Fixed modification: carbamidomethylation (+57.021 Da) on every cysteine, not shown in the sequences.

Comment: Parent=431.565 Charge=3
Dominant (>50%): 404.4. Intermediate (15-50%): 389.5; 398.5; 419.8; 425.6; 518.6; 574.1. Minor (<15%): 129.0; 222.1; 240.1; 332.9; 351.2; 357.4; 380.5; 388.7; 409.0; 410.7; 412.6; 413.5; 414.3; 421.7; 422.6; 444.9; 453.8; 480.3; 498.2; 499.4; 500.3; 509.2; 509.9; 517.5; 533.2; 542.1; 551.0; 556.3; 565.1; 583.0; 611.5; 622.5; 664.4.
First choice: EKEELM[+15.9949]EKLK
Chance of being right: 99%
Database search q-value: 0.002
From protein: Moesin (Msn, P26041)
Residues: 343-352
Taxon: Mus musculus
Precursor neutral mass: 1291.673 Da
Order not fixed by the main ion series: E1-K2, M6-K10
Explained peaks: [(240.1, "b2-H2O"), (332.9, "y5++"), (388.7, "b6++ or y9+++"), (389.5, "y6++"), (425.6, "parent-H2O+++"), (498.2, "b4-H2O"), (517.5, "b8++ or y4"), (518.6, "y8++"), (574.1, "b9++ or y9-NH3++"), (664.4, "y5")]

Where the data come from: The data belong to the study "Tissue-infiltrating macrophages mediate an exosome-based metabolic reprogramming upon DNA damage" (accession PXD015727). The sample was taken from Mus musculus. Recorded for this sample: run type: fraction series; material: bone marrow-derived macrophage conditioned medium; medium: serum-free medium; time: 24 hours culture; extract: SDS-PAGE gel slices, in-gel trypsin digest. Enzyme used for proteolysis: trypsin. The instrument used was LTQ Orbitrap. Fragment tolerance: 0.5 m/z.